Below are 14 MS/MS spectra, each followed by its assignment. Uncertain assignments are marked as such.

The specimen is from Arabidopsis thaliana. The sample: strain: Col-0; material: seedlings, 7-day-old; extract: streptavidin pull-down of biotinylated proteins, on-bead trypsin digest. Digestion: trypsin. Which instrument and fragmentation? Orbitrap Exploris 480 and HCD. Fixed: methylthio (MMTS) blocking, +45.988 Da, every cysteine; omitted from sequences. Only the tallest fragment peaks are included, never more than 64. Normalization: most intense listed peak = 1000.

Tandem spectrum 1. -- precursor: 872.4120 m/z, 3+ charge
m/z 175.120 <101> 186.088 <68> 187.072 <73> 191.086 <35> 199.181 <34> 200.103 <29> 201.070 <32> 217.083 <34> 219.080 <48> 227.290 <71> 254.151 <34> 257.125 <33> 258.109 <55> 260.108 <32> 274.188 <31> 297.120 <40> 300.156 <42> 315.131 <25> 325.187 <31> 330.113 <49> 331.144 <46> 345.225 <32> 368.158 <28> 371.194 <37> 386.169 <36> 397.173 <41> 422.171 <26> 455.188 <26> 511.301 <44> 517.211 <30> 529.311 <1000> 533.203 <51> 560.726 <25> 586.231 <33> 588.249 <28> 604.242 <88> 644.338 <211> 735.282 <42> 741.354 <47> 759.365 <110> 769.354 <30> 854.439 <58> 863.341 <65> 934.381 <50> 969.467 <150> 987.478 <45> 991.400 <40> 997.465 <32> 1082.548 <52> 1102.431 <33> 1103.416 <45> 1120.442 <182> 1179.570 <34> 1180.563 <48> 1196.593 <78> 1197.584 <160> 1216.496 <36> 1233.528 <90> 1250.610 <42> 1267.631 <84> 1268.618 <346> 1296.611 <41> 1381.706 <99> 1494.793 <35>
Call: NCLPNAKSDMLLSAWNPPPEWGK at M+1 - 0.40
What each peak is:
mz,ion
1268.618,y11
1381.706,y12 +L
1494.793,y13 +L
1250.610,y22^2+
769.354,b7-H2O
325.187,internal LPN

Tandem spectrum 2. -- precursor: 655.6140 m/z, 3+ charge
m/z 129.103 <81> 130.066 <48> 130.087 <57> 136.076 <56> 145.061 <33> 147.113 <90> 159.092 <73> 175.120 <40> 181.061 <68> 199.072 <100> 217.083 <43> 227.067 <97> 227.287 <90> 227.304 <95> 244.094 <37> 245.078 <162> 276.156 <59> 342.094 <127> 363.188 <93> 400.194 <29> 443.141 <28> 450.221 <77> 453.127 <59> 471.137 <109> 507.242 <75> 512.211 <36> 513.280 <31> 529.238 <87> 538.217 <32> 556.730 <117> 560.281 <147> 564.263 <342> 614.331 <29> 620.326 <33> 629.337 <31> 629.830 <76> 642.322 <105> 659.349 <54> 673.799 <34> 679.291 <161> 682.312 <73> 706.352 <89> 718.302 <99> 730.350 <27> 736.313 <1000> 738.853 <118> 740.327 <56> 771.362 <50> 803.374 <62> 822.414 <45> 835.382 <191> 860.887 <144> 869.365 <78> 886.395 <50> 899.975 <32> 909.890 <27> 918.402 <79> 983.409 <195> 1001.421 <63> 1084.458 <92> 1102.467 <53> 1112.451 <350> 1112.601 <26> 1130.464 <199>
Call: EDDEIRENEVGN[Deamidated]GGSSEK - 0.99
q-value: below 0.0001
What each peak is:
mz,ion
147.113,y1 +K
276.156,y2 +E
363.188,y3 +S
450.221,y4 +S
507.242,y5 +G
564.263,y6 +G
679.291,y7 +N[Deamidated]
736.313,y8 +G
835.382,y9 +V
682.312,y13^2+
738.853,y14^2+ +I
803.374,y15^2+ +E
860.887,y16^2+ +D
918.402,y17^2+ +D
245.078,b2 +ED
1001.421,b8
1130.464,b9 +E
129.103,y1-H2O
130.087,y1-NH3
718.302,y8-H2O
673.799,y13-NH3^2+
909.890,y17-NH3^2+
227.067,b2-H2O
342.094,b3-H2O
471.137,b4-H2O
740.327,b6-H2O
869.365,b7-H2O
983.409,b8-H2O
1112.451,b9-H2O
556.730,b9-H2O^2+
217.083,a2
1102.467,a9
145.061,internal GS
244.094,internal EN
400.194,internal REN
513.280,internal IREN
529.238,internal RENE

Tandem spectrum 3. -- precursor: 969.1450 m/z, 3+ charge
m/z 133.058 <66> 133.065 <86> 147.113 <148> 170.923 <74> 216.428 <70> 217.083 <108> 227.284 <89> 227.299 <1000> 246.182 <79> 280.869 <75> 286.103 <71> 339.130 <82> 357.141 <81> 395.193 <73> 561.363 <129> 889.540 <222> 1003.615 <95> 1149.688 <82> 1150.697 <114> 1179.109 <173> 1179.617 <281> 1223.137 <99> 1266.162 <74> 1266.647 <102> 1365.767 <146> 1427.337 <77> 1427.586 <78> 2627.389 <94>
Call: ESSASSPELATEESISEFLTQVTTLVK plus a sodium ion in place of a proton (+21.982 Da), site not determined - 0.40
What each peak is:
mz,ion
147.113,y1 +K
246.182,y2 +V
561.363,y5 +TTL
889.540,y8 +TQV
1149.688,y10 +FL
1365.767,y12 +SE
1179.109,y21^2+
217.083,b2 +ES
1427.586,b14
286.103,b3-H2O
357.141,b4-H2O
1150.697,y10 13C
1179.617,y21^2+ 13C

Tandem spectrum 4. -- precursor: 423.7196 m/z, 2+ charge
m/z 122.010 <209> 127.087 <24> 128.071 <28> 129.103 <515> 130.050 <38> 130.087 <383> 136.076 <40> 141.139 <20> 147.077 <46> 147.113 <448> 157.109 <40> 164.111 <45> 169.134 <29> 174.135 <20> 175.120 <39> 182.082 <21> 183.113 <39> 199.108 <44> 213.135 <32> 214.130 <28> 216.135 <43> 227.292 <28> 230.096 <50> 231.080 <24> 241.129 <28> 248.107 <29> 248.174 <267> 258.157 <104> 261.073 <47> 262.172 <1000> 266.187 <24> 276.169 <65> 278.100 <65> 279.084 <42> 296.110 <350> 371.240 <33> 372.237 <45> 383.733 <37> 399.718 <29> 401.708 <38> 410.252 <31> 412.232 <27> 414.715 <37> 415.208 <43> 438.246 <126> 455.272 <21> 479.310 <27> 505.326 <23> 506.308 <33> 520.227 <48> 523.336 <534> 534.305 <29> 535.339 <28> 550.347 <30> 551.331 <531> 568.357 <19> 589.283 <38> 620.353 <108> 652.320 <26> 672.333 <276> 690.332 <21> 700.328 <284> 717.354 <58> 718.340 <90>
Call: RTPT[Dehydrated]ICK - 0.85
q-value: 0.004
What each peak is:
mz,ion
147.113,y1 +K
296.110,y2 +C
589.283,y5 +PT[Dehydrated]I
690.332,y6 +T
258.157,b2 +RT
438.246,b4 +PT[Dehydrated]
551.331,b5 +I
276.169,b5^2+
700.328,b6 +C
129.103,y1-H2O
130.087,y1-NH3
278.100,y2-H2O
279.084,y2-NH3
241.129,b2-NH3
534.305,b5-NH3
410.252,a4
523.336,a5
672.333,a6
414.715,p-H2O^2+
415.208,p-NH3^2+
199.108,internal TP

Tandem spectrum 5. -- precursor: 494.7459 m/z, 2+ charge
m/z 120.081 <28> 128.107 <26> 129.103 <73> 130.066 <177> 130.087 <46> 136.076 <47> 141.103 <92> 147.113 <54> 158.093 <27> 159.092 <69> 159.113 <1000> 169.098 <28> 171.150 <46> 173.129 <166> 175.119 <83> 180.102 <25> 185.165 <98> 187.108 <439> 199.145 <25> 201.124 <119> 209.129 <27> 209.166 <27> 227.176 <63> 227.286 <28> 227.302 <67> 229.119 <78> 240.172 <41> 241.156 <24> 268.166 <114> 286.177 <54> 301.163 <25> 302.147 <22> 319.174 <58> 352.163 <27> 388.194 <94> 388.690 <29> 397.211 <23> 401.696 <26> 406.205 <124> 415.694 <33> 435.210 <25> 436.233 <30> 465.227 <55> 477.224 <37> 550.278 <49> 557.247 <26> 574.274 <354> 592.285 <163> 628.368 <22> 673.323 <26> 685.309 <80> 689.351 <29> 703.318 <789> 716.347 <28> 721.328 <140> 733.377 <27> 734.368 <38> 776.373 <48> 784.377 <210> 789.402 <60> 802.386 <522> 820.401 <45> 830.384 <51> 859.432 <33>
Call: SVVE[Dehydrated]WSGSR - 0.40 / SVVEWS[Dehydrated]GSR - 0.35
Localization is not certain.
What each peak is for the leading candidate:
mz,ion
175.119,y1 +R
319.174,y3 +GS
406.205,y4 +S
592.285,y5 +W
703.318,y6 +E[Dehydrated]
352.163,y6^2+
802.386,y7 +V
401.696,y7^2+
187.108,b2 +SV
286.177,b3 +V
397.211,b4 +E[Dehydrated]
158.093,y1-NH3
301.163,y3-H2O
302.147,y3-NH3
388.194,y4-H2O
574.274,y5-H2O
685.309,y6-H2O
784.377,y7-H2O
169.098,b2-H2O
268.166,b3-H2O
159.113,a2
171.150,internal VV-CO
199.145,internal VV
159.092,imm. W

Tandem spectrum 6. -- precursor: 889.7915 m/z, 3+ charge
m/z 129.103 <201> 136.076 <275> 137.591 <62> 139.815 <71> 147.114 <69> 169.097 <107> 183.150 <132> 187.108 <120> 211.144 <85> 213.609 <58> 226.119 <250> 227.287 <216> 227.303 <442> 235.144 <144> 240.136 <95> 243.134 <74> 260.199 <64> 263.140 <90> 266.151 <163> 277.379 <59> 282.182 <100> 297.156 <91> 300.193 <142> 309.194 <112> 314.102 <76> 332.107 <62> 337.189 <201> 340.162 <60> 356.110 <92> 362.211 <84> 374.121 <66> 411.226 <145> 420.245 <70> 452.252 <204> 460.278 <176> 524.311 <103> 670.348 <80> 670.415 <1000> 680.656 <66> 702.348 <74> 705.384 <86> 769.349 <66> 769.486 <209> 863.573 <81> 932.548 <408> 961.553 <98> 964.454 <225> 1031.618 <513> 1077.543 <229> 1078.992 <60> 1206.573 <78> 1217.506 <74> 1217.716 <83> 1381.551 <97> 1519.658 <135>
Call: KLGNSSS[Phospho]PLLEEDSVVYVPIAEIK - 0.65 / KLGNSS[Phospho]SPLLEEDSVVYVPIAEIK - 0.20 / KLGNS[Phospho]SSPLLEEDSVVYVPIAEIK - 0.15
Localization is not certain.
What each peak is for the leading candidate:
mz,ion
147.114,y1 +K
260.199,y2 +I
460.278,y4 +AE
670.415,y6 +PI
769.486,y7 +V
932.548,y8 +Y
1031.618,y9 +V
1217.716,y11 +SV
964.454,b9
1077.543,b10 +L
1206.573,b11 +E
769.349,b14^2+ +EDS
129.103,y1-H2O
282.182,b3-NH3
169.097,internal SV-H2O
183.150,internal PL-CO
187.108,internal SV
211.144,internal PL
235.144,internal VY-CO
243.134,internal LE
263.140,internal VY
356.110,internal EED-H2O
362.211,internal VVY
374.121,internal EED
411.226,internal PIAE
524.311,internal PIAEI
136.076,imm. Y

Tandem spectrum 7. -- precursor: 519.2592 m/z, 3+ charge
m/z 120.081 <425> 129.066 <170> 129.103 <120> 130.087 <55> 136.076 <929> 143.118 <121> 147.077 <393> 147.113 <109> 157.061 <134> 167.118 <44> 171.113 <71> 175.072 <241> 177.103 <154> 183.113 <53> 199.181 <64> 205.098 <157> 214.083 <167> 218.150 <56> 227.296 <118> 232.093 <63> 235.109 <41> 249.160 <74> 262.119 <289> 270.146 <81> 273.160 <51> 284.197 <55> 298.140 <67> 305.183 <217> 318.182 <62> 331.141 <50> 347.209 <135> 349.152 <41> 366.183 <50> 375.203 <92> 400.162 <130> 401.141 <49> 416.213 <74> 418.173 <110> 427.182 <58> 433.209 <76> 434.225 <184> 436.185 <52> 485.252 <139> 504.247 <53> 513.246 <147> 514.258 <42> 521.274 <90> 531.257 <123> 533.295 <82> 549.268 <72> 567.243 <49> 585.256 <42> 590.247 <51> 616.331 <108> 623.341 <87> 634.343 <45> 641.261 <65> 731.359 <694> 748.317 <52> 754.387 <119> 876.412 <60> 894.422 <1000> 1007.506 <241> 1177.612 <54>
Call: SSGFGLIYD[Dehydrated]TVESAK - 0.55 / SSGFGLIYDT[Dehydrated]VESAK - 0.30
Localization is not certain.
What each peak is for the leading candidate:
mz,ion
147.113,y1 +K
218.150,y2 +A
305.183,y3 +S
434.225,y4 +E
533.295,y5 +V
634.343,y6 +T
731.359,y7 +D[Dehydrated]
366.183,y7^2+
894.422,y8 +Y
1007.506,y9 +I
1177.612,y11 +GL
175.072,b2 +SS
232.093,b3 +G
436.185,b5 +FG
549.268,b6 +L
129.103,y1-H2O
130.087,y1-NH3
416.213,y4-H2O
616.331,y6-H2O
876.412,y8-H2O
157.061,b2-H2O
214.083,b3-H2O
418.173,b5-H2O
531.257,b6-H2O
147.077,a2
521.274,a6
143.118,internal GL-CO
171.113,internal GL
177.103,internal GF-CO
205.098,internal GF
262.119,internal GFG
284.197,internal GLI
298.140,internal D[Dehydrated]TV
318.182,internal FGL
349.152,internal SGFG
375.203,internal GFGL
427.182,internal D[Dehydrated]TVE
120.081,imm. F
136.076,imm. Y

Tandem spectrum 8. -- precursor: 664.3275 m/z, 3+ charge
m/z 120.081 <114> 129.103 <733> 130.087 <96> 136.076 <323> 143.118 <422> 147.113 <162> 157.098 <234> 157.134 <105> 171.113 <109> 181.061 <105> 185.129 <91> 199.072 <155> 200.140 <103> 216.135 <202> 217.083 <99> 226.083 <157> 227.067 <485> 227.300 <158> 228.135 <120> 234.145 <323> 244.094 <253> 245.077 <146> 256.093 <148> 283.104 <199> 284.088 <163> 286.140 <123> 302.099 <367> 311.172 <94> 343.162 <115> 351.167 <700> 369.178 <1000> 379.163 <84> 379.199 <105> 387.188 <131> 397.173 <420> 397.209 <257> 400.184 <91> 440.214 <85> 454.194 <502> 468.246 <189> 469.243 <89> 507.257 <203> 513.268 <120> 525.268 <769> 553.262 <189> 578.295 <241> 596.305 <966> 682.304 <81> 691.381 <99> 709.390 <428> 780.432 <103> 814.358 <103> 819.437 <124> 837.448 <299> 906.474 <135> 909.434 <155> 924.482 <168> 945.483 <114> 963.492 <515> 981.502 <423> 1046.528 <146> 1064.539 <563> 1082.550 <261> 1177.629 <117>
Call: no reliable match

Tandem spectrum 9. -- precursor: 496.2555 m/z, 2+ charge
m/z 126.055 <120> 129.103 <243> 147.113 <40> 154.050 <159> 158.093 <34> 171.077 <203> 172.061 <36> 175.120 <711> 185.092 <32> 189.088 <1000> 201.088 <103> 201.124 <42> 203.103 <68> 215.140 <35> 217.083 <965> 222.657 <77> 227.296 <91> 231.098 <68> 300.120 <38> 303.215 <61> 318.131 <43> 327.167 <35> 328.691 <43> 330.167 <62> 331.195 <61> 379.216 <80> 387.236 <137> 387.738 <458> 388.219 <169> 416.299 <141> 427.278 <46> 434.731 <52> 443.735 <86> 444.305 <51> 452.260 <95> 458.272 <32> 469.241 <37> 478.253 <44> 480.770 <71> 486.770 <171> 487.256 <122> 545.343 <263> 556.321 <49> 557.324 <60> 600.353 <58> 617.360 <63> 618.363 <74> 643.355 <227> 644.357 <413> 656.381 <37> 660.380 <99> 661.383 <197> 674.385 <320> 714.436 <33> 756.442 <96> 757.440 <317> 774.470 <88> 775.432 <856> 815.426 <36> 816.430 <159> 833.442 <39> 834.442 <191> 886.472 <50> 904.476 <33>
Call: SETEELKR - 0.99
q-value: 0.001
Peptide ends: one end was not made by the enzyme
What each peak is:
mz,ion
175.120,y1 +R
303.215,y2 +K
416.299,y3 +L
545.343,y4 +E
674.385,y5 +E
775.432,y6 +T
388.219,y6^2+
904.476,y7 +E
217.083,b2 +SE
318.131,b3 +T
158.093,y1-NH3
656.381,y5-H2O
328.691,y5-H2O^2+
379.216,y6-H2O^2+
886.472,y7-H2O
443.735,y7-H2O^2+
300.120,b3-H2O
189.088,a2
487.256,p-H2O^2+
203.103,internal ET-CO
231.098,internal ET

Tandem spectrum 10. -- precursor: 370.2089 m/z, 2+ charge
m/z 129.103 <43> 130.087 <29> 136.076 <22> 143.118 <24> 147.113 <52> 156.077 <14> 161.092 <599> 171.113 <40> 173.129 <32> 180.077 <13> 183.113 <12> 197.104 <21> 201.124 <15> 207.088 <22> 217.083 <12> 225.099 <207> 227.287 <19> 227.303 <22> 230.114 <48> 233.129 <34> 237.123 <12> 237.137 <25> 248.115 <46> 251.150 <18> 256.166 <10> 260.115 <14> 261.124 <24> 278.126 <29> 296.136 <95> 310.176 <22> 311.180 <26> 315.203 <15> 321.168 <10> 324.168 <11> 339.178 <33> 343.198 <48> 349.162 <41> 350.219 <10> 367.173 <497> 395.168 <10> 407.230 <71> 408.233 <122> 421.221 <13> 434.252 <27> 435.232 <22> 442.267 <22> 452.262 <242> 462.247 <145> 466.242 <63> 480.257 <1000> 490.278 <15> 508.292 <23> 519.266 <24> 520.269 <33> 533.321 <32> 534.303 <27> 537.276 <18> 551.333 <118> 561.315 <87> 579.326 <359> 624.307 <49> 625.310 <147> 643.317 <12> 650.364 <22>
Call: HSAALVAA - 0.99
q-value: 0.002
Peptide ends: one end was not made by the enzyme
What each peak is:
mz,ion
161.092,y2 +AA
225.099,b2 +HS
296.136,b3 +A
367.173,b4 +A
480.257,b5 +L
579.326,b6 +V
650.364,b7 +A
207.088,b2-H2O
278.126,b3-H2O
349.162,b4-H2O
462.247,b5-H2O
561.315,b6-H2O
197.104,a2
339.178,a4
452.262,a5
551.333,a6
143.118,internal VA-CO
171.113,internal VA
230.114,internal SAA
256.166,internal AAL
343.198,internal SAAL

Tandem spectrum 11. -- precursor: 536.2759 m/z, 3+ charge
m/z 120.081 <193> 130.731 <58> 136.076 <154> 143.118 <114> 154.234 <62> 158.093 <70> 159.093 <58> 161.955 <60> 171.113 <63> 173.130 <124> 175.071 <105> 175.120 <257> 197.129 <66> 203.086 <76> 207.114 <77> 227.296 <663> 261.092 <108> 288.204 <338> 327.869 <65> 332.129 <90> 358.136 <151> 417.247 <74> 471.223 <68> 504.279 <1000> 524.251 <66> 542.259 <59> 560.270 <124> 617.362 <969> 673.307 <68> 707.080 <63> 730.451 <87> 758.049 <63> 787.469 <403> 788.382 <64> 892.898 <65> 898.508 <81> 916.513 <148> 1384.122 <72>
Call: SSNSIAMEGILSELR - 0.99
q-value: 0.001
Peptide ends: one end was not made by the enzyme
What each peak is:
mz,ion
175.120,y1 +R
288.204,y2 +L
417.247,y3 +E
504.279,y4 +S
617.362,y5 +L
730.451,y6 +I
787.469,y7 +G
916.513,y8 +E
175.071,b2 +SS
560.270,b6
158.093,y1-NH3
898.508,y8-H2O
358.136,b4-H2O
471.223,b5-H2O
542.259,b6-H2O
143.118,internal GI-CO
171.113,internal GI
203.086,internal AM
261.092,internal ME
332.129,internal AME

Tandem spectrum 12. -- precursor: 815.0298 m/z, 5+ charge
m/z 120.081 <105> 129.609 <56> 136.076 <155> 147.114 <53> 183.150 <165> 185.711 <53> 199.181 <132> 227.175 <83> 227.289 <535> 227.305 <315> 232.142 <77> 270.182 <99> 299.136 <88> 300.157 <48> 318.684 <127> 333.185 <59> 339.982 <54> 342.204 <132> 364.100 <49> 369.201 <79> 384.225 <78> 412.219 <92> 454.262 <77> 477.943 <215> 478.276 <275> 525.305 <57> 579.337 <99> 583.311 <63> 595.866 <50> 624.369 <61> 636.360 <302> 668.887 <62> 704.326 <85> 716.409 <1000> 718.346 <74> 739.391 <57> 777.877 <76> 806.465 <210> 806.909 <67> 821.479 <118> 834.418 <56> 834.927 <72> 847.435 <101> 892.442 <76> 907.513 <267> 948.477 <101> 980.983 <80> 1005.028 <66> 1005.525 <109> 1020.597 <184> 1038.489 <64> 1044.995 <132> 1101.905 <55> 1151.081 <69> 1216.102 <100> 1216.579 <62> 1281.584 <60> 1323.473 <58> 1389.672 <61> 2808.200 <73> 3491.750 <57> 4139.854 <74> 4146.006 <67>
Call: LLDPGSSFLELSQLAGHELYEEPLPSGGIITGIGPIHGR at M+1 - 0.50 / LLDPGSSFLELSQ[Deamidated]LAGHELYEEPLPSGGIITGIGPIHGR - 0.30
Either deamidation, or the instrument picked a heavier isotope.
What each peak is for the leading candidate:
mz,ion
232.142,y2 +GR
369.201,y3 +H
579.337,y5 +PI
636.360,y6 +G
318.684,y6^2+
806.465,y8 +GI
907.513,y9 +T
454.262,y9^2+
1020.597,y10 +I
624.369,y13^2+ +GGI
716.409,y15^2+ +PS
477.943,y15^3+
821.479,y17^2+ +PL
227.175,b2 +LL
342.204,b3 +D
583.311,b6 +PGS
199.181,a2
299.136,internal PSGG
412.219,internal PSGGI
525.305,internal PSGGII
120.081,imm. F
136.076,imm. Y
478.276,y15^3+ 13C

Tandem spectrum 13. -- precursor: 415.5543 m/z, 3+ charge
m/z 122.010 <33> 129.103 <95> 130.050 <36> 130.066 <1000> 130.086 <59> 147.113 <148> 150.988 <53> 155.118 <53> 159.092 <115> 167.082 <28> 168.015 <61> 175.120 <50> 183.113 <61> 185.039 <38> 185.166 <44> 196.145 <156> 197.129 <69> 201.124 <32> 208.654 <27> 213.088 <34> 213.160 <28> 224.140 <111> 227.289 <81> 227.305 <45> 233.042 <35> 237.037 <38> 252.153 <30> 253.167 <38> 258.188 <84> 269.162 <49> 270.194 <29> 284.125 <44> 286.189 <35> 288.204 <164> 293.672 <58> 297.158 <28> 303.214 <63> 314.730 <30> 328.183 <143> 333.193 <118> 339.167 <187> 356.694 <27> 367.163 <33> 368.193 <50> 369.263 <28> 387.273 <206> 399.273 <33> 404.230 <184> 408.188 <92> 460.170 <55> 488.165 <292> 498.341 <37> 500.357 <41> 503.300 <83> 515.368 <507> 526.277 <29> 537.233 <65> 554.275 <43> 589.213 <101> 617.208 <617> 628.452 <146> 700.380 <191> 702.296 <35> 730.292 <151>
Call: QLDCE[Dehydrated]LVIRK - 0.50 / QLD[Dehydrated]CELVIRK - 0.20 / QLD[Dehydrated]CEIVIRK - 0.20
What each peak is for the leading candidate:
mz,ion
147.113,y1 +K
303.214,y2 +R
208.654,y3^2+ +I
515.368,y4 +V
258.188,y4^2+
628.452,y5 +L
314.730,y5^2+
617.208,b5
730.292,b6 +L
129.103,y1-H2O
130.086,y1-NH3
286.189,y2-NH3
399.273,y3-NH3
498.341,y4-NH3
224.140,b2-H2O
339.167,b3-H2O
488.165,b4-H2O
589.213,a5
702.296,a6
369.263,internal VIR

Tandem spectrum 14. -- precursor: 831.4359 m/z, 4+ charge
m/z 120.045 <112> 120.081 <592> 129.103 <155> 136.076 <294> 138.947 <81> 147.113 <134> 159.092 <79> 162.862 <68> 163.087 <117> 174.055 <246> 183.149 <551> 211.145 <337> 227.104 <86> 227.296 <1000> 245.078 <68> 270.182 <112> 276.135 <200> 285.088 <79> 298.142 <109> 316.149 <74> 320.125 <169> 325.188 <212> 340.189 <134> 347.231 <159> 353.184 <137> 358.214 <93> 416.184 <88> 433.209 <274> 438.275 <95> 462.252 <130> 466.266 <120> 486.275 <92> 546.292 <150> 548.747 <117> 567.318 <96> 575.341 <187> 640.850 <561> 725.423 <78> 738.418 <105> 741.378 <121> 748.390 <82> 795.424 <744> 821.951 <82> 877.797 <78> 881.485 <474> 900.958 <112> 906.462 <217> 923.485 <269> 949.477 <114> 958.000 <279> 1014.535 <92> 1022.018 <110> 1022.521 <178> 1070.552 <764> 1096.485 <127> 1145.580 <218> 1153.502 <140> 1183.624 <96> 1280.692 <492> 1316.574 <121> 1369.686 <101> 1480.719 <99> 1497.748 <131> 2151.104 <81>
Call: W[Trp->Kynurenin]ELLQQM[Oxidation]NVGTRPINLEPIFQGYIDSLK - 0.85
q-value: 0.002
What each peak is:
mz,ion
147.113,y1 +K
347.231,y3 +SL
462.252,y4 +D
575.341,y5 +I
795.424,y7 +GY
923.485,y8 +Q
1070.552,y9 +F
1280.692,y11 +PI
640.850,y11^2+
320.125,b2 +W[Trp->Kynurenin]E
433.209,b3 +L
546.292,b4 +L
900.958,b15^2+
1022.018,b17^2+ +LE
129.103,y1-H2O
906.462,y8-NH3
163.087,a1
183.149,internal PI-CO
211.145,internal PI
227.104,internal EP
276.135,internal FQ
298.142,internal IDS-H2O
316.149,internal IDS
325.188,internal PIN
340.189,internal LEP
358.214,internal PIF
438.275,internal PINL
486.275,internal PIFQ
567.318,internal PINLE
120.081,imm. F
136.076,imm. Y
159.092,imm. W
1022.521,b17^2+ 13C